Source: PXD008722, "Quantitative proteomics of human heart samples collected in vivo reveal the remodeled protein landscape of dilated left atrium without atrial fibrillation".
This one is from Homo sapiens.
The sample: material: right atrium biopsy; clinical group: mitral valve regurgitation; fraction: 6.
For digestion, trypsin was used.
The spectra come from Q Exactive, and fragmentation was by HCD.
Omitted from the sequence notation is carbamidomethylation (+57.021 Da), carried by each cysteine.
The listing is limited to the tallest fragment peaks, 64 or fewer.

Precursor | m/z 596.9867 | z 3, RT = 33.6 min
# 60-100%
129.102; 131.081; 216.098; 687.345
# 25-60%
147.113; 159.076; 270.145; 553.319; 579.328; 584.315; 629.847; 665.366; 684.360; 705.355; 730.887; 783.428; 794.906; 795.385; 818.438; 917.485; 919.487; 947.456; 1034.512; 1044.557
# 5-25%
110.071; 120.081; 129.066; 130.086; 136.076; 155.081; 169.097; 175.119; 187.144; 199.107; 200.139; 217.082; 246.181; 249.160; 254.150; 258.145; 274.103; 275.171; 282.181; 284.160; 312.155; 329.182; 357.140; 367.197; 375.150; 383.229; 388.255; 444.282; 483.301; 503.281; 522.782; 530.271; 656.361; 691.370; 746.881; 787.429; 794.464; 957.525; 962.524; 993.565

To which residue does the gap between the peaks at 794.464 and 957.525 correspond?
The match is tyrosine (Y): gap 163.061, residue mass 163.063.

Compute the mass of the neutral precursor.
By the relation M = (m/z − 1.00728) × 3, M is 1787.938 Da.

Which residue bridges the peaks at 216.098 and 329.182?
A gap of 113.084 fits leucine or isoleucine (L/I), residue mass 113.084.

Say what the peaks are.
[(110.071, "imm(H)"), (129.102, "y1-H2O"), (130.086, "y1-NH3"), (136.076, "imm(Y)"), (147.113, "y1"), (216.098, "b2"), (312.155, "b3-NH3"), (329.182, "b3"), (444.282, "y4"), (522.782, "y9^2"), (579.328, "y10^2"), (629.847, "y11^2"), (656.361, "y12-H2O^2"), (665.366, "y12^2"), (730.887, "y13^2"), (787.429, "y14^2"), (794.464, "y7"), (957.525, "y8"), (1044.557, "y9")]

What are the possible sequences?
TNLMATLSYGHRPLSK, probability 99%

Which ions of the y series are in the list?
y1, y4, y7, y8, y9, y10, y11, y12, y13 and y14.

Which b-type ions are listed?
b2 and b3.

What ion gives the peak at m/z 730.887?
mz=730.887; ion=y13^2; description=the last 13 residues (MATLSYGHRPLSK), charge 2+

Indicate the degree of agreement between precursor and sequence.
Theoretical m/z = 596.9857, thus error = +1.7 ppm.